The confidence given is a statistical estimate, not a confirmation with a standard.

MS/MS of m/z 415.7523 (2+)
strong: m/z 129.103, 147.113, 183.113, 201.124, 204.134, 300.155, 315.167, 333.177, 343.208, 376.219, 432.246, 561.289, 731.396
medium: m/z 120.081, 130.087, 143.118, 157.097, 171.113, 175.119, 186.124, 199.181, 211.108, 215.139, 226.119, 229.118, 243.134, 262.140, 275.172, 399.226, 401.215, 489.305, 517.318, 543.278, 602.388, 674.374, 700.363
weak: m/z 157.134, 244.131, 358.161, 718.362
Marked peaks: 147.113 y1; 275.172 y3; 376.219 y4; 489.305 y5; 602.388 y6; 229.118 b2; 129.103 y1-H2O; 130.087 y1-NH3; 211.108 b2-H2O; 201.124 a2
What it could be:
  EVLITGAK (99%)
Modifications: none; Theoretical neutral mass: 829.4909 Da; Intensity explained: 30%; Backbone bonds with an ion: 5 of 7; Observed mass: 829.490 Da; Stretches of unproven order: E1-V2, G6-A7

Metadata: The sample comes from Moorella thermoacetica ATCC 39073. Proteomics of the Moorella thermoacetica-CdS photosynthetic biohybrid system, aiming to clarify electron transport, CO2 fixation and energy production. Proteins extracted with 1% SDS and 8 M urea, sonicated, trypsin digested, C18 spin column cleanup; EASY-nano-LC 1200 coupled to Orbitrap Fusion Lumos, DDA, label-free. The digestion used trypsin. Note that the data were acquired on Orbitrap Fusion Lumos with HCD fragmentation.